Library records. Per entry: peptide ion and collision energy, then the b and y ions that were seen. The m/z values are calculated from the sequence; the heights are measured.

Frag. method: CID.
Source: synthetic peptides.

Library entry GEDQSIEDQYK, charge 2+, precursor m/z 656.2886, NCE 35
(302.098, 9)(b3) (310.176, 12)(y2) (341.656, 2)(y5++) (398.198, 8)(y6++) (430.157, 14)(b4) (438.235, 11)(y3) (505.743, 9)(y8++) (517.189, 17)(b5)
(553.262, 44)(y4) (563.257, 38)(y9++) (627.778, 11)(y10++) (630.273, 36)(b6) (682.304, 100)(y5) (759.316, 14)(b7) (795.388, 44)(y6) (874.342, 11)(b8)
(882.420, 78)(y7) (1002.401, 11)(b9) (1010.479, 8)(y8) (1125.506, 14)(y9) (1165.464, 14)(b10)

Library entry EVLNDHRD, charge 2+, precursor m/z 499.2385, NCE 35
(229.118, 15)(b2) (290.146, 15)(y2) (328.641, 15)(y5++) (342.202, 8)(b3) (385.183, 100)(y6++) (427.205, 48)(y3) (432.720, 27)(b7++) (434.717, 26)(y7++)
(456.245, 5)(b4) (542.232, 19)(y4) (571.272, 8)(b5) (656.275, 40)(y5) (708.331, 7)(b6) (769.359, 43)(y6) (868.427, 1)(y7)

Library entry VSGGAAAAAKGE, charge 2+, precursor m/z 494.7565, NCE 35
(148.060, 3)(y1) (187.108, 16)(b2) (205.082, 19)(y2) (244.129, 2)(b3) (273.648, 2)(y6++) (301.151, 4)(b4) (309.166, 4)(y7++) (333.177, 37)(y3)
(344.685, 22)(y8++) (372.188, 35)(b5) (373.196, 5)(y9++) (392.719, 5)(b10++) (401.706, 6)(y10++) (404.214, 53)(y4) (421.230, 6)(b11++) (443.225, 39)(b6)
(445.222, 12)(y11++) (475.251, 85)(y5) (514.262, 31)(b7) (546.288, 100)(y6) (585.299, 30)(b8) (617.325, 96)(y7) (656.336, 32)(b9) (688.362, 14)(y8)
(745.384, 11)(y9) (784.431, 40)(b10) (802.405, 69)(y10) (841.453, 18)(b11) (889.437, 20)(y11)

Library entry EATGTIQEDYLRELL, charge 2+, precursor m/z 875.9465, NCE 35
(359.156, 1)(b4) (374.229, 2)(y3) (460.204, 2)(b5) (530.330, 20)(y4) (573.288, 4)(b6) (589.806, 3)(y9++) (643.414, 12)(y5) (646.348, 3)(y10++)
(689.336, 14)(b12++) (696.872, 7)(y11++) (701.346, 9)(b7) (725.383, 4)(y12++) (753.857, 100)(b13++) (775.907, 16)(y13++) (806.477, 15)(y6) (810.399, 76)(b14++)
(811.425, 12)(y14++) (830.389, 11)(b8) (921.504, 12)(y7) (945.416, 6)(b9) (1050.547, 13)(y8) (1108.479, 5)(b10) (1178.605, 21)(y9) (1221.563, 6)(b11)
(1291.689, 7)(y10) (1377.664, 7)(b12) (1392.737, 2)(y11) (1449.758, 3)(y12) (1506.707, 5)(b13)

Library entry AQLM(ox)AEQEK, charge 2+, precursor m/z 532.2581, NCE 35
(200.103, 33)(b2) (276.155, 7)(y2) (313.187, 13)(b3) (376.168, 2)(y6++) (404.214, 11)(y3) (432.710, 26)(y7++) (460.222, 17)(b4) (496.740, 17)(y8++)
(604.294, 29)(y5) (660.302, 10)(b6) (751.329, 42)(y6) (788.361, 7)(b7) (864.413, 100)(y7) (917.403, 11)(b8)

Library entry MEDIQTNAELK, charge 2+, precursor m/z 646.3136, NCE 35
(260.197, 10)(y2) (261.090, 23)(b2) (376.117, 43)(b3) (389.239, 8)(y3) (402.217, 1)(y7++) (460.277, 11)(y4) (489.201, 31)(b4) (574.320, 21)(y5)
(580.793, 8)(y10++) (617.260, 27)(b5) (675.367, 62)(y6) (718.308, 8)(b6) (803.426, 100)(y7) (832.351, 3)(b7) (903.388, 4)(b8) (916.510, 23)(y8)
(1031.537, 80)(y9) (1032.430, 47)(b9) (1145.514, 11)(b10) (1160.579, 10)(y10)

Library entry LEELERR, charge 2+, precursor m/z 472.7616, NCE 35
(175.119, 33)(y1) (243.134, 33)(b2) (287.177, 35)(y4++) (331.220, 73)(y2) (351.698, 100)(y5++) (372.177, 27)(b3) (385.706, 2)(b6++) (416.220, 17)(y6++)
(460.263, 5)(y3) (485.261, 9)(b4) (573.347, 5)(y4) (614.303, 14)(b5) (702.389, 7)(y5) (770.404, 24)(b6)

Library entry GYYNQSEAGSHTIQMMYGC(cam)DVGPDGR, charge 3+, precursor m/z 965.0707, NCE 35
(384.155, 2)(b3) (444.220, 12)(y4) (498.198, 1)(b4) (501.242, 47)(y5) (548.230, 4)(y10++) (600.310, 18)(y6) (613.750, 4)(y11++) (626.257, 3)(b5)
(679.270, 5)(y12++) (704.810, 4)(b13++) (713.289, 3)(b6) (715.337, 14)(y7) (743.300, 10)(y13++) (768.839, 12)(b14++) (834.360, 30)(b15++) (842.332, 4)(b7)
(850.365, 3)(y15++) (875.368, 20)(y8) (899.880, 44)(b16++) (913.369, 2)(b8) (918.895, 5)(y16++) (932.389, 85)(y9) (981.411, 18)(b17++) (990.922, 13)(y18++)
(1009.922, 9)(b18++) (1026.440, 14)(y19++) (1057.422, 2)(b10) (1089.938, 10)(b19++) (1090.962, 9)(y20++) (1095.452, 64)(y10) (1134.478, 27)(y21++) (1147.451, 23)(b20++)
(1194.481, 3)(b11) (1196.985, 100)(b21++) (1198.507, 11)(y22++) (1225.496, 39)(b22++) (1226.493, 20)(y11) (1255.528, 20)(y23++) (1295.529, 2)(b12) (1331.536, 19)(b24++)
(1337.060, 7)(y24++) (1357.533, 12)(y12) (1360.047, 3)(b25++) (1408.613, 8)(b13) (1485.592, 7)(y13) (1536.671, 4)(b14) (1667.712, 3)(b15) (1798.752, 3)(b16)

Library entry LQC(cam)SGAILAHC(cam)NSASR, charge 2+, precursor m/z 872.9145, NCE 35
(333.188, 3)(y3) (402.181, 5)(b3) (420.220, 5)(y4) (451.698, 3)(y8++) (489.213, 18)(b4) (508.241, 3)(y9++) (526.271, 5)(b10++) (534.263, 8)(y5)
(600.301, 13)(y11++) (617.271, 16)(b6) (628.812, 8)(y12++) (672.328, 8)(y13++) (694.294, 45)(y6) (730.355, 24)(b7) (742.343, 11)(b14++) (752.343, 53)(y14++)
(785.859, 13)(b15++) (816.372, 8)(y15++) (831.353, 100)(y7) (843.439, 45)(b8) (902.390, 100)(y8) (914.476, 11)(b9) (1015.474, 97)(y9) (1051.535, 24)(b10)
(1128.558, 29)(y10) (1199.595, 8)(y11) (1211.566, 5)(b11) (1256.616, 16)(y12) (1325.609, 8)(b12) (1343.648, 18)(y13) (1503.679, 11)(y14) (1570.710, 5)(b15)

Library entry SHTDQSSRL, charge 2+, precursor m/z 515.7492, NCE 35
(225.098, 68)(b2) (326.146, 18)(b3) (375.235, 9)(y3) (441.173, 23)(b4) (450.202, 86)(b8++) (462.267, 18)(y4) (472.233, 23)(y8++) (569.231, 5)(b5)
(590.326, 27)(y5) (705.353, 50)(y6) (806.400, 100)(y7)

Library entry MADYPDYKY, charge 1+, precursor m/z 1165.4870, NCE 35
(473.239, 19)(y3) (481.175, 7)(b4) (578.228, 11)(b5) (588.266, 5)(y4) (685.319, 54)(y5) (693.255, 21)(b6) (848.383, 100)(y6) (856.318, 38)(b7)
(963.409, 13)(y7) (984.413, 16)(b8) (1034.447, 3)(y8)